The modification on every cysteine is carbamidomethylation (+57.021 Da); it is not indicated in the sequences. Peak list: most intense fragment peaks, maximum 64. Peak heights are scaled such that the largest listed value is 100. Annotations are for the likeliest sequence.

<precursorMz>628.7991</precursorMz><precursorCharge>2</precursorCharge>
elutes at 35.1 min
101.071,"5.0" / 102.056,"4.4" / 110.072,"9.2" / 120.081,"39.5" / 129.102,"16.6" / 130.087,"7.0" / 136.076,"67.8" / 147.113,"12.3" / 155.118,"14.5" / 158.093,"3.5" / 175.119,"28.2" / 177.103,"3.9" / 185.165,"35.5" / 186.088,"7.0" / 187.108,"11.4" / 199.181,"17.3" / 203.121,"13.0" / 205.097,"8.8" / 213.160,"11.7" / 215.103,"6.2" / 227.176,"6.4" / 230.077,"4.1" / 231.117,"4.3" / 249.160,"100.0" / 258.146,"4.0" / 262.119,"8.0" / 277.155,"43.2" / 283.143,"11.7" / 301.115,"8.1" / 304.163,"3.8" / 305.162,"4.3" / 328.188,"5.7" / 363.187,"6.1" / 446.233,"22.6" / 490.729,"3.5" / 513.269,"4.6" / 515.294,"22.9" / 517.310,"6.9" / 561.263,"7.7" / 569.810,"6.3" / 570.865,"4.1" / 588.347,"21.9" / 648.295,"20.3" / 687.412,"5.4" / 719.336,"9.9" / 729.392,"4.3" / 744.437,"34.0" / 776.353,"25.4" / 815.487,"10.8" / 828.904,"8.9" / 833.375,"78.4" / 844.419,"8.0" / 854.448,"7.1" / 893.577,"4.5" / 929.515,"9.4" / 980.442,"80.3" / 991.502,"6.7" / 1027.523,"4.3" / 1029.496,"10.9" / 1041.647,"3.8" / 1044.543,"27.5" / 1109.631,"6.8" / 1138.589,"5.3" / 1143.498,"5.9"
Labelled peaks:
102.056: imm(E)
120.081: imm(F)
136.076: imm(Y)
158.093: y1-NH3
175.119: y1
177.103: int(FG-CO)
186.088: int(GGA)
205.097: int(FG)
249.160: a2
262.119: int(FGG)
277.155: b2
304.163: y2
446.233: y4
490.729: y10^2
561.263: y5
648.295: y6
719.336: y7
776.353: y8
833.375: y9
980.442: y10
1143.498: y11
Proposed sequence: LYFGGASDAAER (99%)
Calculated mass: 1255.5833 Da; Mass error: +0.3 ppm; Explained intensity: 57%; Bonds covered: 10 of 11; Source protein: Alkanesulfonate monooxygenase (ssuD, Q0RHF4); Position in protein: 177-188; Precursor neutral mass: 1255.584 Da
Likely also present: VIDNAGVAAASLR (2+), giving b2 213.160, b3 328.188, b5 513.269, y5 517.310, y6 588.347, y7 687.412, y8 744.437, y10 929.515, y11 1044.543

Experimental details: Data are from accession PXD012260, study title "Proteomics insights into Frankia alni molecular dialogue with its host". The sample originates from Frankia alni ACN14a. Sample conditions: strain: ACN14a. Proteins were subjected to digestion with trypsin. Note that the instrument was Q Exactive.